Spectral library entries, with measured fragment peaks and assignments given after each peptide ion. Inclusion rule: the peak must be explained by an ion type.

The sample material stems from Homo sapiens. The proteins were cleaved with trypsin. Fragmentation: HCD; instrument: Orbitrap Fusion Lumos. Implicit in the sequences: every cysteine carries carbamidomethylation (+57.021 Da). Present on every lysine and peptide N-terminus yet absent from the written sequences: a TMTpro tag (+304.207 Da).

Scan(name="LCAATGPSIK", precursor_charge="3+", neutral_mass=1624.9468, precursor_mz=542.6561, data=[(155.08,0.072,"internal GP"),(157.10,0.092,"internal PS-CO"),(167.08,0.059,"internal PS-H2O"),(185.09,0.089,"internal PS"),(224.10,0.072,"internal GPS-H2O"),(242.11,0.072,"internal GPS"),(305.21,0.119,"intact tag"),(374.75,0.140,"y_4 2+"),(390.30,0.041,"a_1"),(418.30,0.254,"b_1"),(451.32,1.000,"y_1"),(564.40,0.347,"y_2"),(578.33,0.174,"b_2"),(621.37,0.033,"a_3"),(649.37,0.280,"b_3"),(651.44,0.250,"y_3"),(692.41,0.029,"a_4"),(720.40,0.187,"b_4"),(748.49,0.153,"y_4"),(805.51,0.063,"y_5"),(821.45,0.092,"b_5"),(860.46,0.050,"b_6-H2O"),(878.47,0.092,"b_6")])
Reliability: high, 99%

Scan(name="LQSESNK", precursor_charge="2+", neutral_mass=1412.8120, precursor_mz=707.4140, data=[(305.21,0.548,"intact tag"),(390.30,0.339,"a_1"),(418.30,1.000,"b_1"),(451.32,0.475,"y_1"),(546.36,0.610,"b_2"),(565.36,0.309,"y_2"),(633.39,0.280,"b_3"),(652.40,0.710,"y_3"),(698.41,0.218,"p-H2O 2+"),(698.90,0.322,"p-NH3 2+"),(734.44,0.129,"a_4"),(762.43,0.531,"b_4"),(781.44,0.293,"y_4"),(849.46,0.271,"b_5"),(868.47,0.730,"y_5"),(963.51,0.404,"b_6"),(978.52,0.180,"y_6-H2O"),(979.50,0.280,"y_6-NH3"),(996.53,0.737,"y_6")])
Reliability: high, 99%

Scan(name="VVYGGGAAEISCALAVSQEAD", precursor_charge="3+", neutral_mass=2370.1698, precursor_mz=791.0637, data=[(136.08,0.128,"Imm-Y"),(205.08,0.304,"y_2"),(305.21,0.093,"intact tag"),(316.12,0.094,"y_3-H2O"),(319.11,0.149,"internal SCA"),(334.12,0.079,"y_3"),(345.14,0.253,"internal SQE"),(345.16,0.122,"internal CAL"),(404.28,0.318,"b_1"),(416.18,0.118,"internal SQEA"),(432.19,0.155,"internal ISCA"),(444.17,0.119,"y_4-H2O"),(503.35,0.394,"b_2"),(549.21,0.127,"y_5"),(666.42,0.290,"b_3"),(723.43,0.108,"b_4"),(780.46,0.224,"b_5"),(837.48,0.868,"b_6"),(880.52,0.113,"a_7"),(908.52,0.860,"b_7"),(979.56,0.487,"b_8"),(1108.60,1.000,"b_9"),(1221.68,0.268,"b_10"),(1290.70,0.097,"b_11-H2O"),(1308.71,0.114,"b_11")])
Reliability: high, 99%